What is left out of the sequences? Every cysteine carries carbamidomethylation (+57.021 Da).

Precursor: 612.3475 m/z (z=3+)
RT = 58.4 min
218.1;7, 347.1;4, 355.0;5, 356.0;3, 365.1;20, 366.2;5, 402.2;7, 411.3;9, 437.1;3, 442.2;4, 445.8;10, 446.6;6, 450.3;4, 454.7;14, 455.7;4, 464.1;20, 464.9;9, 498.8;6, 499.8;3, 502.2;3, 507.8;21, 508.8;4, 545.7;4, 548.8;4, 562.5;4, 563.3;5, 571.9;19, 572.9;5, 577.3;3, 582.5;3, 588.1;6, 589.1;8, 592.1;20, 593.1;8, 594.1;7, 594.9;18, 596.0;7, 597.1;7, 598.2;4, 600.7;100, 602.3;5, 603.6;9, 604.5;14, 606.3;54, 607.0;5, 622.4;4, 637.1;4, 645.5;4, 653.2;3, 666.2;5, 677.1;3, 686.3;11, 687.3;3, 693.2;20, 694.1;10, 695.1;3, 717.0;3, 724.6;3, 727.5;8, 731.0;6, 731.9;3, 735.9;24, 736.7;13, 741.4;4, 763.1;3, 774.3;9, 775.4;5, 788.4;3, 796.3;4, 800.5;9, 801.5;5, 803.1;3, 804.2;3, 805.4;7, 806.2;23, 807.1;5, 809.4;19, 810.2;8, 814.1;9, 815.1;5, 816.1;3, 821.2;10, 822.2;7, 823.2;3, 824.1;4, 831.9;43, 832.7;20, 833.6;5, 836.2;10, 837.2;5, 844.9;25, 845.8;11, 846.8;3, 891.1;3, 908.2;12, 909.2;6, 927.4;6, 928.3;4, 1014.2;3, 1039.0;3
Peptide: KLLSSLGDLSQTQVFAK 99%
Chemical formula: C82H139N21O26
Calculated monoisotopic mass: 1834.0200 Da
Precursor error: +0.4 ppm
Matched intensity: 40%
Precursor neutral mass: 1834.021 Da
Residues whose order the peaks leave open: K1-L3, S5-D8, A16-K17
Fragment assignments: 355.0 [b3], 365.1 [y3], 366.2 [y3 isotope], 411.3 [y7^2], 442.2 [b4], 454.7 [y8^2], 464.1 [y4], 507.8 [b10^2], 571.9 [b11^2], 592.1 [y5], 593.1 [y5 isotope], 606.3 [precursor-H2O^3], 686.3 [b13^2], 693.2 [y6], 694.1 [y6 isotope], 735.9 [b14^2], 800.5 [b15-H2O^2], 809.4 [b15^2], 814.1 [b8], 815.1 [b8 isotope], 821.2 [y7], 844.9 [b16^2 or y16-H2O^2], 908.2 [y8], 909.2 [y8 isotope], 927.4 [b9], 928.3 [b9 isotope]

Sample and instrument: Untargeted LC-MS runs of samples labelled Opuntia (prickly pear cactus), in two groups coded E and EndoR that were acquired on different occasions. Digested with trypsin. Fragmentation was carried out by CID. The fragment scans are low resolution (about ±0.5 m/z).